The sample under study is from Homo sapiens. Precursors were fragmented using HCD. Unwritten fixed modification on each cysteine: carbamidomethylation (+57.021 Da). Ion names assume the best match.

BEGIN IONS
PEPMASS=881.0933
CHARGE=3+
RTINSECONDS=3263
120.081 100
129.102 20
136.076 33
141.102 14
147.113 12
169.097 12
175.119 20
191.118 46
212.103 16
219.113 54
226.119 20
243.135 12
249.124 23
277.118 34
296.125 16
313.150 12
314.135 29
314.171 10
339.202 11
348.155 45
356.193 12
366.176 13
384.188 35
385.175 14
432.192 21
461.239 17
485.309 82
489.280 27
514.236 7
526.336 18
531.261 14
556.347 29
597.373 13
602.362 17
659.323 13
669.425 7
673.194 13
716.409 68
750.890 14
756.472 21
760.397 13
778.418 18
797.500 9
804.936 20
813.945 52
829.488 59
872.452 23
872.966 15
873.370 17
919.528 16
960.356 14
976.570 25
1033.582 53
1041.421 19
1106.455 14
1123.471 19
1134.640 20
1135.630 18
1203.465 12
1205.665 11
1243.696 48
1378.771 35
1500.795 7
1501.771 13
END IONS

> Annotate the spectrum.
175.119 (y1 +R), 489.280 (y4 +NSL), 602.362 (y5 +I), 716.409 (y6 +N), 829.488 (y7 +I), 976.570 (y8 +F), 1033.582 (y9 +G), 1134.640 (y10 +T), 1205.665 (y11 +A), 432.192 (b4), 531.261 (b5 +V), 659.323 (b6 +Q), 1123.471 (b10), 1500.795 (y14-18), 1501.771 (y14-17), 750.890 (y14-18^2+), 169.097 (b2-18), 514.236 (b5-17), 1106.455 (b10-17), 296.125 (PTD-18 internal), 314.135 (PTD internal), 385.175 (PTDA internal), 120.081 (imm. F), 136.076 (imm. Y)

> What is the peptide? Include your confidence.
VSMNVQGDYEPTDATGFININSLR
Estimated confidence: firm